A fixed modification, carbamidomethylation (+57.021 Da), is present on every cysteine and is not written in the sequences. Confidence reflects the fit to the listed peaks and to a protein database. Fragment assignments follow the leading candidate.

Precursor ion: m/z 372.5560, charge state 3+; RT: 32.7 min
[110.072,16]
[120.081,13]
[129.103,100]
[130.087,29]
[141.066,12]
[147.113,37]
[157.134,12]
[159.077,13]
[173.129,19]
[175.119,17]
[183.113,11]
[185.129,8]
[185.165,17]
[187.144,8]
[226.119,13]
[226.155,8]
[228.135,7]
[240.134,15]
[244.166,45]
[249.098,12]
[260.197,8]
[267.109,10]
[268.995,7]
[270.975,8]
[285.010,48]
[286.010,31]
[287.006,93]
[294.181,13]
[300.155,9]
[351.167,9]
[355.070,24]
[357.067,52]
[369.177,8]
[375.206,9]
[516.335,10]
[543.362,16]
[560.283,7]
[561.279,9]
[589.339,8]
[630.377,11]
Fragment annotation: none made
Call: no confident match

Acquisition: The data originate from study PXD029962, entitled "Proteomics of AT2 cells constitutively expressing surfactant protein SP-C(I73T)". The sample derives from Mus musculus. Sample details: strain: C57BL/6J; material: isolated lung alveolar type 2 cells; genotype: Sftpc I73T knock-in (I73T/CreERT). The digesting enzyme was trypsin. Acquired on Q Exactive HF with HCD.